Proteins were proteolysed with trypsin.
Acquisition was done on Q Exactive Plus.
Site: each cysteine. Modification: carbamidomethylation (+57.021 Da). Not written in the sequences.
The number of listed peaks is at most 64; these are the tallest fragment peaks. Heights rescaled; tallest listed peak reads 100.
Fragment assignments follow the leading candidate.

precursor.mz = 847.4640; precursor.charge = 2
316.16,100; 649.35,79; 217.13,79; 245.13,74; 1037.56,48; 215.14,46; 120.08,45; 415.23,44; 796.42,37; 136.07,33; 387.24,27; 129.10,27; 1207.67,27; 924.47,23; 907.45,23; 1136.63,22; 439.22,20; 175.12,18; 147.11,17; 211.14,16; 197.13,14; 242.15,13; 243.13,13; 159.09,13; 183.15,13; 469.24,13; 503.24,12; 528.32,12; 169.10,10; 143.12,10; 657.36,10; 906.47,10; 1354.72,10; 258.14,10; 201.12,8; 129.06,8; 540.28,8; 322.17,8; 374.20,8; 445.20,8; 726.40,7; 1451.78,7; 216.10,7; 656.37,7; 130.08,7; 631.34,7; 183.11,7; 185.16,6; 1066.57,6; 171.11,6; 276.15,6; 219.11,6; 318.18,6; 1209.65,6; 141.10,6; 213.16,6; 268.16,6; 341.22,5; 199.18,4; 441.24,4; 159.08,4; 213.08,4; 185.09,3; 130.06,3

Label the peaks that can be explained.
120.08 [imm F], 129.10 [y(1)-H2O], 130.08 [y(1)-NH3], 136.07 [imm Y], 143.12 [internal AV-CO], 147.11 [y(1)], 171.11 [internal AV], 183.15 [internal IP-CO], 185.16 [internal VI-CO], 211.14 [internal IP], 213.16 [internal VI], 215.14 [a(2)], 217.13 [internal PF-CO], 219.11 [internal FA], 242.15 [internal IQ], 243.13 [b(2)], 245.13 [internal PF], 258.14 [y(2)-H2O], 276.15 [y(2)], 316.16 [internal PFA], 318.18 [internal FAV], 322.17 [b(3)-H2O], 341.22 [internal VIQ], 374.20 [internal PLY], 415.23 [internal PFAV], 439.22 [y(3)], 469.24 [b(4)-H2O], 503.24 [internal PLYE], 528.32 [internal PFAVI], 540.28 [b(5)-H2O], 631.34 [y(5)-H2O], 649.35 [y(5)], 656.37 [internal PFAVIQ], 657.36 [b(6)], 726.40 [y(12)^2], 796.42 [y(6)], 906.47 [y(7)-H2O], 907.45 [y(7)-NH3], 924.47 [y(7)], 1037.56 [y(8)], 1136.63 [y(9)], 1207.67 [y(10)], 1354.72 [y(11)], 1451.78 [y(12)]

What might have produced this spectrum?
  EIPFAVIQFPLYEK 99%